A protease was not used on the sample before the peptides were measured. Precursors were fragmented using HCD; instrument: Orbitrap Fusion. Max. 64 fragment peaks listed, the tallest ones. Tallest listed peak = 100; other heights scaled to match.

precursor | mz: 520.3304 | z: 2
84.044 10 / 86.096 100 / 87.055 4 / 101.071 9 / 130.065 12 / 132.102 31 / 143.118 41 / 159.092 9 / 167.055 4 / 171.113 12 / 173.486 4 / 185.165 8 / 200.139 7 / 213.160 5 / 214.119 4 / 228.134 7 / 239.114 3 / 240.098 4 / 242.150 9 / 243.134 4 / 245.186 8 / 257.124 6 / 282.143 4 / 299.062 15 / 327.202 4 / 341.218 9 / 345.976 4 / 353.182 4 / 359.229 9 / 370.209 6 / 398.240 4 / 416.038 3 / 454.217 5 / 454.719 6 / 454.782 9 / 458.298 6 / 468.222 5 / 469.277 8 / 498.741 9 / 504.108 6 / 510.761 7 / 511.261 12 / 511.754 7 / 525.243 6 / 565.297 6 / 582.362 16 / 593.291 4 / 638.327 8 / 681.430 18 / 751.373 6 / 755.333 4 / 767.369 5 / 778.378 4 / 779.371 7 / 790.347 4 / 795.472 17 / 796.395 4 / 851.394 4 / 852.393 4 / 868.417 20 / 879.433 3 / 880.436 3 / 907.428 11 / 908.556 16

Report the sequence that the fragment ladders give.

Since the precursor at m/z 520.3304 has charge 2+, its neutral mass is 1038.646 Da.

Beginning at water plus a proton (19.018), read the y ions from the C-terminus:
y1 132.102: +113.084 = L/I
y2 245.186: +113.084 = L/I
y3 359.229: +114.043 = N
y4 458.298: +99.069 = V
Step from the last y ion to MH+: 581.36 = a gap that this step does not resolve

b ions: N-terminus first, starting mass one proton (1.007):
b2 213.160: +212.153 = tentatively L/I + V, order unknown
b3 341.218: +128.058 = Q
b4 469.277: +128.059 = Q
b5 582.362: +113.085 = L/I
b6 681.430: +99.068 = V
b7 795.472: +114.042 = N
b8 908.556: +113.084 = L/I
MH+ - H2O - last b ion: 113.09 = L/I

Putting the steps together: [gap 212.153]QQLVNLL. This is not a full sequence. Any L could be I.

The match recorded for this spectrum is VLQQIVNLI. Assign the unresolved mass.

VL weighs 212.152, for the gap of 212.153.
Total: 1038.644 Da calculated, 1038.646 Da from the precursor.

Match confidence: 99%
Fragment ions: 132.102 -> y1 +I | 245.186 -> y2 +L | 359.229 -> y3 +N | 458.298 -> y4 +V | 213.160 -> b2 +VL | 341.218 -> b3 +Q | 469.277 -> b4 +Q | 582.362 -> b5 +I | 681.430 -> b6 +V | 795.472 -> b7 +N | 908.556 -> b8 +L | 185.165 -> a2 | 200.139 -> internal NL-CO | 214.119 -> internal VN | 228.134 -> internal NL | 242.150 -> internal LQ | 257.124 -> internal QQ | 327.202 -> internal IVN | 370.209 -> internal LQQ | 84.044 -> immonium Q-NH3 | 86.096 -> immonium L/I | 87.055 -> immonium N | 101.071 -> immonium Q